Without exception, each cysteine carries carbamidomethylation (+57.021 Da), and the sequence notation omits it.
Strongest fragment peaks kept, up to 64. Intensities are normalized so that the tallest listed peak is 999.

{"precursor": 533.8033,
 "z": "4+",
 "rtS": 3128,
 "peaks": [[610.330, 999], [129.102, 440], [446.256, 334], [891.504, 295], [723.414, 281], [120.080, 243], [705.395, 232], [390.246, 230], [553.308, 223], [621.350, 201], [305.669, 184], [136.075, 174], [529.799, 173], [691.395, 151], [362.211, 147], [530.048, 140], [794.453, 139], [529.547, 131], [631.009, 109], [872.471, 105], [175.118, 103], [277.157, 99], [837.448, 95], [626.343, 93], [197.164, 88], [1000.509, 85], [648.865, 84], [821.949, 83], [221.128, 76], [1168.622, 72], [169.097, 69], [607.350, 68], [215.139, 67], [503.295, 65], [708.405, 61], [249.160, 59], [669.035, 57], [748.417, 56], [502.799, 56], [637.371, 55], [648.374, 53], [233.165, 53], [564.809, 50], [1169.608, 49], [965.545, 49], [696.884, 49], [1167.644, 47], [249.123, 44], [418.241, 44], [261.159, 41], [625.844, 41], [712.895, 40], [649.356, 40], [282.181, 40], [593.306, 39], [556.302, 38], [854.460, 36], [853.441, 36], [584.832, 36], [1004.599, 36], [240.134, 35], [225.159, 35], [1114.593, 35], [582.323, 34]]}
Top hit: KIFTFAEKYLPALGYSKR
Certainty: firm
Modified residues: none; Chemical formula: C103H158N24O25; Mass error: +0.5 ppm; Intensity explained: 77%; Cleavages seen: 15 of 17; Organism: Homo sapiens; Precursor neutral mass: 2131.184 Da; Stretches of unproven order: K1-I2, S16-K17
Fragment assignments:
175.118 → y1
390.246 → y3
553.308 → y4
277.157 → y4++
610.330 → y5
305.669 → y5++
723.414 → y6
362.211 → y6++
794.453 → y7
891.504 → y8
446.256 → y8++
502.799 → y9++
1167.644 → y10
648.374 → y11++
712.895 → y12++
748.417 → y13++
821.949 → y14++
872.471 → y15++
631.009 → y16+++
637.371 → b5
708.405 → b6
837.448 → b7
965.545 → b8
564.809 → b9++
621.350 → b10++
705.395 → b12++
593.306 → y5-NH3
225.159 → b2-NH3
696.884 → b12-NH3++
529.547 → parent-NH3++++
169.097 → int(PA)
221.128 → int(FT-CO)
233.165 → int(IF-CO)
249.123 → int(FT)
261.159 → int(IF)
282.181 → int(LPA)
120.080 → imm(F)
136.075 → imm(Y)
503.295 → y9++ iso1
529.799 → parent-NH3++++ iso1
530.048 → parent-NH3++++ iso2

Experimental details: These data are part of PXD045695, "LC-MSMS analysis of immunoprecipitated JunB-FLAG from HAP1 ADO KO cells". The analysed material came from Homo sapiens. The sample: strain: HAP1; material: cells; genotype: ADO knockout, transfected with JUNB-FLAG plasmid; health: chronic myelogenous leukemia derived cell line; treatment: non-targeting control siRNA; dose: 25 nM siRNA; medium: IMDM; extract: JUNB-FLAG immunoprecipitation (Flag-Trap), Arg-C digest. Recorded with HCD fragmentation (instrument: Orbitrap Eclipse).